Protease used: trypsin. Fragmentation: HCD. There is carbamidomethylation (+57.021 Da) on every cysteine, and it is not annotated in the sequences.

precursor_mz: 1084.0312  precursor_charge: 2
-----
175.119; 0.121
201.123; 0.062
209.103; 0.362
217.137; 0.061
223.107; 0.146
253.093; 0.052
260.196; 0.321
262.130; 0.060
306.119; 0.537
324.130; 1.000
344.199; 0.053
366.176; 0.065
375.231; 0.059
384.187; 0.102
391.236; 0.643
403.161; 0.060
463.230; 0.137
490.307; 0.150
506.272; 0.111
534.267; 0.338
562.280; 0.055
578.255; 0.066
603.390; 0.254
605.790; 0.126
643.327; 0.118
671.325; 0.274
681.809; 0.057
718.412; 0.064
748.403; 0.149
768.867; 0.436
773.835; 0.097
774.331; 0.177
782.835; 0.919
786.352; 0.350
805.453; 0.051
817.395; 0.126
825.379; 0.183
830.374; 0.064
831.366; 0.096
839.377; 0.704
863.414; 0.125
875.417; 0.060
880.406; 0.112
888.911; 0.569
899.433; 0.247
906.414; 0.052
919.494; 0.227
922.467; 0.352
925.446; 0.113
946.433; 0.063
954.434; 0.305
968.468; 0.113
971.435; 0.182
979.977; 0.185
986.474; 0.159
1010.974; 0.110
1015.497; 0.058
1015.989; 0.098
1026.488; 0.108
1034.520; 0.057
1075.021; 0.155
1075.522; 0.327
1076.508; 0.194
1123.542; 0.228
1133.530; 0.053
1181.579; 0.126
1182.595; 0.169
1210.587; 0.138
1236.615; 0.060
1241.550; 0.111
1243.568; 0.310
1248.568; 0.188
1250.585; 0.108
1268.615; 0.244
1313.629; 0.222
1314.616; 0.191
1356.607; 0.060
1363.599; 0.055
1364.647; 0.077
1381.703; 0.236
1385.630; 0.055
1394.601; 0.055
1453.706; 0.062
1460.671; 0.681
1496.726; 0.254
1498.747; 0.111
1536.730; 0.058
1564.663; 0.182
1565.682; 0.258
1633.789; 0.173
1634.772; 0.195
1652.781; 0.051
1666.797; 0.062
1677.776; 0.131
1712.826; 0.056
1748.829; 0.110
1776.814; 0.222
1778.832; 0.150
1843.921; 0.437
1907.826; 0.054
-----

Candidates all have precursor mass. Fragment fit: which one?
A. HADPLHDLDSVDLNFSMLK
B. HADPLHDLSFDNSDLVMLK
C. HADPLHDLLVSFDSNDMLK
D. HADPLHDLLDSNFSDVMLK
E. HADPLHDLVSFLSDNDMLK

Candidate B. Matches (b and y ions) = 22 for A, 35 for B, 23 for C, 25 for D and 23 for E.

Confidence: near certain
Peak identities: 201.123 LS internal, 209.103 b(2), 253.093 HD internal, 260.196 y(2), 306.119 b(3)-H2O, 324.130 b(3), 344.199 LVM internal, 366.176 LHD internal, 391.236 y(3), 463.230 DPLH internal, 490.307 y(4), 506.272 a(5), 534.267 b(5), 603.390 y(5), 643.327 a(6), 671.325 b(6), 681.809 b(12)^2+, 718.412 y(6), 773.835 b(14)-H2O^2+, 774.331 b(14)-H2O^2+ isotope, 782.835 b(14)^2+, 786.352 b(7), 805.453 y(7), 817.395 y(14)^2+, 830.374 b(15)-H2O^2+, 839.377 b(15)^2+, 880.406 b(16)-NH3^2+, 888.911 b(16)^2+, 899.433 b(8), 919.494 y(8), 922.467 y(16)^2+, 954.434 b(17)^2+, 979.977 y(17)^2+, 986.474 b(9), 1010.974 b(18)^2+, 1015.497 y(18)^2+, 1034.520 y(9), 1075.021 parent-H2O^2+, 1075.522 parent-NH3^2+, 1133.530 b(10), 1181.579 y(10), 1248.568 b(11), 1268.615 y(11), 1381.703 y(12), 1496.726 y(13), 1564.663 b(14), 1633.789 y(14), 1748.829 a(16), 1776.814 b(16), 1843.921 y(16)